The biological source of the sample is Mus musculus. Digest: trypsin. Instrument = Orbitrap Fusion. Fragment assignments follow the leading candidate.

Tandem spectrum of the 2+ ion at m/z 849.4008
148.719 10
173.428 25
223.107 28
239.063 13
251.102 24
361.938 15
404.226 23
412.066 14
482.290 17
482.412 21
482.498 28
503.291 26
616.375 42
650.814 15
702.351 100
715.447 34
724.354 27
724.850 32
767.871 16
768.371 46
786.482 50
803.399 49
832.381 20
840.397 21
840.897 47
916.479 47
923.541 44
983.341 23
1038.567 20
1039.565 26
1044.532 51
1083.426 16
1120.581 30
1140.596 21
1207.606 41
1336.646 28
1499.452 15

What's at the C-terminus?
Arginine, i.e. R.

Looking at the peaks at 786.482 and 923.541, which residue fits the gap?
Difference 137.059, in line with histidine (H) (residue mass 137.059).

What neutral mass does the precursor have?
It is 1696.787 Da, since (m/z − 1.00728) × 2 gives that value.

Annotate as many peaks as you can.
y3 +QTR at 404.226 | y4 +V at 503.291 | y5 +L at 616.375 | y6 +V at 715.447 | y7 +A at 786.482 | y8 +H at 923.541 | y9 +D at 1038.567 | y11++ +C[Carboxymethyl]T at 650.814 | y12++ +F at 724.354 | y13++ +S at 767.871 | b2 +YS at 251.102 | b8 at 983.341 | a2 at 223.107 | precursor-H2O++ at 840.397 | precursor-NH3++ at 840.897 | y12++ iso1 at 724.850

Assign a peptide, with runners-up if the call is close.
YSFC[Carboxymethyl]TDHAVLVQTR
Chance of being right: 99%

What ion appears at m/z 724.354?
Peak at m/z 724.354, assigned y12++: the last 12 residues (FCTDHAVLVQTR), charge 2+.